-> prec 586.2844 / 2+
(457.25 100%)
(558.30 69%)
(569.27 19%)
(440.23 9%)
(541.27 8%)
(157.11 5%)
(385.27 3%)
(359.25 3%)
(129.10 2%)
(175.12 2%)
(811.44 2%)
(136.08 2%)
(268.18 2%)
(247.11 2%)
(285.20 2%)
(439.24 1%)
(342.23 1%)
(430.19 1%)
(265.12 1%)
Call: RDAEGGPGAWR, toss-up, 60%
Precursor neutral mass: 1170.554 Da
Assigned peaks:
157.11 → y1-H2O
175.12 → y1
265.12 → b5^2

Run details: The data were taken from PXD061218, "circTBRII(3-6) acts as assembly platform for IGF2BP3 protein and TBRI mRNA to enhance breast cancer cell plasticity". The biological source of the sample is Homo sapiens. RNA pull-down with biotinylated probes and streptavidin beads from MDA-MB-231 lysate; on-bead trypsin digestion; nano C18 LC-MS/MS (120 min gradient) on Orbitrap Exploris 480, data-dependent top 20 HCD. Sample details: strain: MDA-MB-231; material: cell lysate; extract: RNA pull-down with biotinylated antisense probe, on-bead tryptic digest. Proteolysis: trypsin. The spectra come from Orbitrap Exploris 480, and fragmentation was by HCD.